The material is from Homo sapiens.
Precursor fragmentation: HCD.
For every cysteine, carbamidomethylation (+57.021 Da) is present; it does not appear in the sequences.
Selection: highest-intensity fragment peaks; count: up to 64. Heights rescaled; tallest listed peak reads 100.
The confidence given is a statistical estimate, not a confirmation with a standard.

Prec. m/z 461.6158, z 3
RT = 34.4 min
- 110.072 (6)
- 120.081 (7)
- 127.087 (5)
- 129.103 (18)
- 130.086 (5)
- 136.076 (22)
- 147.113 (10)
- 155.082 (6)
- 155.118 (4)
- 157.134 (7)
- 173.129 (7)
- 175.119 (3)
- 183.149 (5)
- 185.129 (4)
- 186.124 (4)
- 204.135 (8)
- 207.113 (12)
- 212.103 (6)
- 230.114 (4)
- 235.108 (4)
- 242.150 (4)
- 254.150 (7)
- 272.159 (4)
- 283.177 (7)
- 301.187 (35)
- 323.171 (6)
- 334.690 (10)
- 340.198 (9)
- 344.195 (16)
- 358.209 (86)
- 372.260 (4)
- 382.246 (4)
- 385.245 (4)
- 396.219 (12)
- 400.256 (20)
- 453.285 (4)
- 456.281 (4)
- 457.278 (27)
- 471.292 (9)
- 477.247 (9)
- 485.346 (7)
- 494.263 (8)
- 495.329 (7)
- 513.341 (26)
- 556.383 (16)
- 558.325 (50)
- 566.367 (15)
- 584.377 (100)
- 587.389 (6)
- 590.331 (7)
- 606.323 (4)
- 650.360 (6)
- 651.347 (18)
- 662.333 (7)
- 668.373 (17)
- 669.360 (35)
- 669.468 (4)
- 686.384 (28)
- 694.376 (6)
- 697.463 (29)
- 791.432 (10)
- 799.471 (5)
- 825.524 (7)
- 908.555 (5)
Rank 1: KGTLIAIQTVGPGK [confident, 99%]
Modifications: none; Chemical formula: C62H111N17O18; Monoisotopic mass: 1381.8293 Da; Taxon: Homo sapiens; Observed mass: 1381.826 Da
Fragment matches: GP-CO internal = 127.087, y1-H2O = 129.103, y1-NH3 = 130.086, y1 = 147.113, GP internal = 155.082, IA-CO internal = 157.134, IA internal = 185.129, b2 = 186.124, y2 = 204.135, GPG internal = 212.103, QT internal = 230.114, IQ internal = 242.150, VGP internal = 254.150, GTL internal = 272.159, y3-H2O = 283.177, y3 = 301.187, y7-H2O²⁺ = 334.690, y4-H2O = 340.198, y4 = 358.209, a4 = 372.260, b4-H2O = 382.246, GTLI internal = 385.245, b4 = 400.256, y5 = 457.278, a5 = 485.346, b5-H2O = 495.329, b5 = 513.341, a6 = 556.383, y6 = 558.325, b6-H2O = 566.367, b6 = 584.377, y7-H2O = 668.373, y7-NH3 = 669.360, a7 = 669.468, y7 = 686.384, b7 = 697.463, y8 = 799.471, b8 = 825.524, b9-H2O = 908.555